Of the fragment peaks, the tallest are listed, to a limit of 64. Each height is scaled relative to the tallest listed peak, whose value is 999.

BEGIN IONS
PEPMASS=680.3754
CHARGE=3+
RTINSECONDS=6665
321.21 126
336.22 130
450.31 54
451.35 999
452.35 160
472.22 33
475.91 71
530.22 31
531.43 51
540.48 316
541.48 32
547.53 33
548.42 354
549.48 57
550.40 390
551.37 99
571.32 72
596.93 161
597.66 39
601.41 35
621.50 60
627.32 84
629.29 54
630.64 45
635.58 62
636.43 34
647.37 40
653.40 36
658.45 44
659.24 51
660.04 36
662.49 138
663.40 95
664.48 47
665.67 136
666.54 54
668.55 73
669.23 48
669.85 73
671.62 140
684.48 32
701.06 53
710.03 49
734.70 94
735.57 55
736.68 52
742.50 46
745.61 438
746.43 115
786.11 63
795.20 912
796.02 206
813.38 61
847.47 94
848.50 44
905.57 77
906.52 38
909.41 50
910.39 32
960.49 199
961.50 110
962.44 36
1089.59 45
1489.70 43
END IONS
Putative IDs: {"VEAGDVIYIEANSGAVK(tmtpro)": "firm"}
Elemental formula: C84[13C]7H148N20[15N]2O30
Calculated mass: 2038.0907 Da
Error: +6.7 ppm
Share of listed intensity explained: 59%
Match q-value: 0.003
Order not shown by the fragments: V1-D5, A11-G14
Identified fragments:
451.35,y1
452.35,y1 M+1
472.22,b5
475.91,y7²⁺
540.48,y8²⁺
550.40,y2
551.37,y2 M+1
571.32,b6
596.93,y9²⁺
621.50,y3
684.48,b7
710.03,b14²⁺
734.70,y11²⁺
745.61,b15²⁺
795.20,b16²⁺
847.47,b8
848.50,b8 M+1
960.49,b9
961.50,b9 M+1
1089.59,b10
1489.70,b15

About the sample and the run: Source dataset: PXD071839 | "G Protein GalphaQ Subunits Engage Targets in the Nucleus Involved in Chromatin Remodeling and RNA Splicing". The analysed material came from Homo sapiens. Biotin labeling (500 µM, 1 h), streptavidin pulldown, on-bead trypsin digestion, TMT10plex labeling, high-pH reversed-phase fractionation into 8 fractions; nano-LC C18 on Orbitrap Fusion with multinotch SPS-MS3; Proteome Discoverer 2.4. The sample: strain: HEK293A; material: cells; extract: streptavidin pulldown of biotinylated proteins; multiplexed conditions: Galphaq(Q209L)-TurboID, Galphaq(wild type)-TurboID, TurboID-CaaX control. The protease here was trypsin. The instrument in this experiment was Orbitrap Fusion; ions were fragmented by CID. MS2 resolution: low (0.5 m/z tolerance).